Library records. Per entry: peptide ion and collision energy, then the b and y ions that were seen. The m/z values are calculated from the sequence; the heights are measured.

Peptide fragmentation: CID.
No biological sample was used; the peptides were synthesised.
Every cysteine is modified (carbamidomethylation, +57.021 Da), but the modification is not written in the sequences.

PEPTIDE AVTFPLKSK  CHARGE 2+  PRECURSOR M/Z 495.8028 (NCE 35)
171.113 = 12.0 [b2]
234.145 = 5.0 [y2]
272.160 = 16.0 [b3]
286.692 = 6.0 [y5++]
360.226 = 3.0 [y6++]
362.240 = 2.0 [y3]
410.750 = 64.0 [y7++]
419.229 = 2.0 [b4]
422.750 = 4.0 [b8++]
460.284 = 11.0 [y8++]
475.324 = 3.0 [y4]
572.377 = 100.0 [y5]
629.366 = 2.0 [b6]
719.445 = 30.0 [y6]
757.461 = 1.0 [b7]
820.493 = 66.0 [y7]
844.493 = 4.0 [b8]

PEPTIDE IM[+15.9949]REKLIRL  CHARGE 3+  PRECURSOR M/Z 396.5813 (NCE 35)
401.287 = 53.7 [y3]
464.309 = 33.3 [y7++]
514.371 = 66.7 [y4]
528.821 = 5.6 [b8++]
537.826 = 100.0 [y8++]
546.270 = 7.4 [b4]
642.466 = 1.9 [y5]
674.365 = 7.4 [b5]

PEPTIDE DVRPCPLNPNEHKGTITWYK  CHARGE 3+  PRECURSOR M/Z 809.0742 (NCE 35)
310.176 = 17.9 [y2]
371.204 = 14.3 [b3]
406.221 = 3.6 [y6++]
476.737 = 3.6 [b8++]
496.255 = 14.3 [y3]
498.779 = 7.1 [y8++]
525.263 = 3.6 [b9++]
567.309 = 35.7 [y9++]
582.285 = 10.7 [b10++]
597.303 = 17.9 [y4]
628.287 = 21.4 [b5]
631.830 = 7.1 [y10++]
646.806 = 10.7 [b11++]
688.852 = 7.1 [y11++]
710.387 = 10.7 [y5]
715.336 = 35.7 [b12++]
725.340 = 7.1 [b6]
737.378 = 82.1 [y12++]
779.383 = 100.0 [b13++]
794.399 = 10.7 [y13++]
838.424 = 28.6 [b7]
850.941 = 10.7 [y14++]
858.418 = 7.1 [b15++]
868.456 = 92.9 [y7]
899.468 = 17.9 [y15++]
914.960 = 21.4 [b16++]
952.467 = 96.4 [b8]
965.484 = 21.4 [b17++]
979.483 = 7.1 [y16++]
996.551 = 39.3 [y8]
1028.010 = 39.3 [y17++]
1049.520 = 25.0 [b9]
1058.523 = 53.6 [b18++]
1133.610 = 17.9 [y9]
1140.055 = 53.6 [b19++]
1163.563 = 10.7 [b10]
1262.653 = 7.1 [y10]
1292.605 = 28.6 [b11]
1429.664 = 7.1 [b12]
1473.749 = 7.1 [y12]

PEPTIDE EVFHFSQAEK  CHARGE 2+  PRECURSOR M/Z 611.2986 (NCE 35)
229.118 = 6.0 [b2]
276.155 = 5.0 [y2]
330.661 = 1.0 [b5++]
347.193 = 7.0 [y3]
376.187 = 2.0 [b3]
423.709 = 44.0 [y7++]
438.206 = 1.0 [b7++]
473.725 = 2.0 [b8++]
475.251 = 5.0 [y4]
497.243 = 100.0 [y8++]
513.246 = 11.0 [b4]
538.246 = 16.0 [b9++]
546.777 = 63.0 [y9++]
562.283 = 43.0 [y5]
660.314 = 10.0 [b5]
709.352 = 67.0 [y6]
747.346 = 4.0 [b6]
846.410 = 37.0 [y7]
875.405 = 3.0 [b7]
946.442 = 8.0 [b8]
993.479 = 19.0 [y8]
1075.484 = 19.0 [b9]
1092.547 = 2.0 [y9]

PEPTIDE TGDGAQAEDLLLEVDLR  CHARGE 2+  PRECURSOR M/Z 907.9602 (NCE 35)
288.203 = 33.0 [y2]
331.125 = 2.0 [b4]
402.162 = 6.0 [b5]
403.230 = 27.0 [y3]
485.800 = 1.0 [y8++]
502.298 = 40.0 [y4]
530.221 = 9.0 [b6]
601.258 = 11.0 [b7]
607.835 = 2.0 [y10++]
631.341 = 98.0 [y5]
643.354 = 2.0 [y11++]
707.383 = 2.0 [y12++]
730.300 = 12.0 [b8]
742.901 = 4.0 [y13++]
744.425 = 100.0 [y6]
771.412 = 6.0 [y14++]
828.926 = 5.0 [y15++]
845.327 = 21.0 [b9]
857.509 = 69.0 [y7]
958.411 = 21.0 [b10]
970.593 = 27.0 [y8]
1071.495 = 38.0 [b11]
1085.620 = 63.0 [y9]
1184.579 = 39.0 [b12]
1214.663 = 74.0 [y10]
1285.700 = 83.0 [y11]
1313.622 = 27.0 [b13]
1412.690 = 26.0 [b14]
1413.758 = 53.0 [y12]
1484.796 = 5.0 [y13]
1527.717 = 20.0 [b15]
1541.817 = 3.0 [y14]
1640.801 = 6.0 [b16]

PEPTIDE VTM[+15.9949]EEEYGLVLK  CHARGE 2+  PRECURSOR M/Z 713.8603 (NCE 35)
260.197 = 13.0 [y2]
348.159 = 2.0 [b3]
359.265 = 15.0 [y3]
411.242 = 4.0 [y7++]
472.349 = 7.0 [y4]
477.201 = 6.0 [b4]
529.371 = 23.0 [y5]
606.244 = 8.0 [b5]
613.802 = 100.0 [y10++]
664.326 = 44.0 [y11++]
692.434 = 29.0 [y6]
735.287 = 9.0 [b6]
821.477 = 25.0 [y7]
898.350 = 10.0 [b7]
950.519 = 24.0 [y8]
955.371 = 7.0 [b8]
1068.455 = 20.0 [b9]
1079.562 = 38.0 [y9]
1167.524 = 19.0 [b10]
1226.597 = 19.0 [y10]
1280.608 = 9.0 [b11]

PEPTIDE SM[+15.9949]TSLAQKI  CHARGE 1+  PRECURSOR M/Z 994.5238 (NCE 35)
336.122 = 9.0 [b3]
388.255 = 36.0 [y3]
423.154 = 12.0 [b4]
459.293 = 63.0 [y4]
536.238 = 28.0 [b5]
572.377 = 44.0 [y5]
607.276 = 41.0 [b6]
659.409 = 53.0 [y6]
735.334 = 100.0 [b7]
760.456 = 55.0 [y7]
863.429 = 64.0 [b8]
907.492 = 2.0 [y8]

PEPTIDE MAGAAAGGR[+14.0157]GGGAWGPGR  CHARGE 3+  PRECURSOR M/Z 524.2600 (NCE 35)
175.119 = 5.0 [y1]
203.085 = 8.0 [b2]
260.106 = 5.0 [b3]
286.651 = 2.0 [y5++]
329.193 = 2.0 [y3]
331.143 = 9.0 [b4]
379.191 = 2.0 [y8++]
386.215 = 7.0 [y4]
402.181 = 8.0 [b5]
436.214 = 2.0 [b11++]
464.725 = 2.0 [b12++]
473.218 = 10.0 [b6]
492.760 = 4.0 [y10++]
500.243 = 12.0 [b13++]
530.239 = 1.0 [b7]
549.781 = 42.0 [y12++]
572.294 = 6.0 [y5]
585.300 = 59.0 [y13++]
587.261 = 2.0 [b8]
593.283 = 8.0 [b14++]
620.818 = 65.0 [y14++]
621.793 = 7.0 [b15++]
643.331 = 1.0 [y6]
656.337 = 10.0 [y15++]
684.848 = 100.0 [y16++]
700.353 = 2.0 [y7]
720.366 = 24.0 [y17++]
814.399 = 1.0 [b10]

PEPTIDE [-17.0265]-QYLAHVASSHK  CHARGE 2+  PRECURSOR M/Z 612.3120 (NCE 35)
275.103 = 1.0 [b2]
284.172 = 7.0 [y2]
371.204 = 9.0 [y3]
383.204 = 1.0 [y7++]
383.698 = 46.0 [b7++]
388.187 = 35.0 [b3]
418.722 = 24.0 [y8++]
458.236 = 27.0 [y4]
459.224 = 10.0 [b4]
475.264 = 11.0 [y9++]
529.273 = 100.0 [y5]
539.259 = 21.0 [b10++]
556.796 = 1.0 [y10++]
596.283 = 96.0 [b5]
628.341 = 76.0 [y6]
695.351 = 79.0 [b6]
765.400 = 63.0 [y7]
766.388 = 66.0 [b7]
836.437 = 22.0 [y8]
853.420 = 10.0 [b8]
940.452 = 7.0 [b9]
949.521 = 2.0 [y9]
1077.511 = 24.0 [b10]

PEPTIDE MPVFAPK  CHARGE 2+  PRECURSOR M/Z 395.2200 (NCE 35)
147.113 = 2.0 [y1]
229.101 = 4.0 [b2]
244.166 = 3.0 [y2]
281.173 = 3.0 [y5++]
315.203 = 4.0 [y3]
328.169 = 7.0 [b3]
329.700 = 63.0 [y6++]
462.271 = 10.0 [y4]
475.237 = 1.0 [b4]
546.274 = 3.0 [b5]
561.340 = 22.0 [y5]
643.327 = 2.0 [b6]
658.392 = 100.0 [y6]

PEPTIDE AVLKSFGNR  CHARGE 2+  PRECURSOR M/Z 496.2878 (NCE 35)
171.113 = 9.0 [b2]
175.119 = 2.0 [y1]
284.197 = 6.0 [b3]
289.162 = 1.0 [y2]
290.646 = 2.0 [y5++]
346.183 = 12.0 [y3]
352.211 = 1.0 [b7++]
354.693 = 16.0 [y6++]
411.235 = 74.0 [y7++]
412.292 = 2.0 [b4]
460.769 = 15.0 [y8++]
580.284 = 100.0 [y5]
646.392 = 2.0 [b6]
703.414 = 1.0 [b7]
708.379 = 37.0 [y6]
817.457 = 2.0 [b8]
821.463 = 21.0 [y7]

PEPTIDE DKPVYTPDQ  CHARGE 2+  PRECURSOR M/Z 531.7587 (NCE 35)
244.129 = 10.0 [b2]
262.103 = 4.0 [y2]
341.182 = 6.0 [b3]
359.156 = 51.0 [y3]
401.211 = 2.0 [b7++]
440.250 = 25.0 [b4]
458.724 = 13.0 [b8++]
460.204 = 100.0 [y4]
474.245 = 21.0 [y8++]
603.314 = 88.0 [b5]
623.267 = 26.0 [y5]
704.361 = 46.0 [b6]
722.336 = 4.0 [y6]
801.414 = 5.0 [b7]
819.388 = 76.0 [y7]
916.441 = 18.0 [b8]

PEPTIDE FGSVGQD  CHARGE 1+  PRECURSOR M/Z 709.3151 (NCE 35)
205.097 = 3.0 [b2]
262.103 = 10.0 [y2]
292.129 = 8.0 [b3]
319.125 = 41.0 [y3]
391.198 = 30.0 [b4]
418.193 = 26.0 [y4]
448.219 = 19.0 [b5]
505.225 = 24.0 [y5]
562.247 = 10.0 [y6]
576.278 = 100.0 [b6]

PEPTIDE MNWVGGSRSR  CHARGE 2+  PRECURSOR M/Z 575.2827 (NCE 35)
175.119 = 21.4 [y1]
246.091 = 51.8 [b2]
262.151 = 16.1 [y2]
281.656 = 3.6 [y5++]
310.167 = 8.9 [y6++]
359.701 = 17.9 [y7++]
418.252 = 7.1 [y3]
432.170 = 100.0 [b3]
444.711 = 16.1 [b8++]
452.741 = 87.5 [y8++]
488.227 = 8.9 [b9++]
505.284 = 7.1 [y4]
509.762 = 51.8 [y9++]
531.238 = 26.8 [b4]
562.306 = 28.6 [y5]
588.260 = 5.4 [b5]
619.327 = 83.9 [y6]
718.395 = 37.5 [y7]
732.313 = 3.6 [b7]
888.414 = 39.3 [b8]
904.475 = 16.1 [y8]
975.447 = 60.7 [b9]
1018.518 = 3.6 [y9]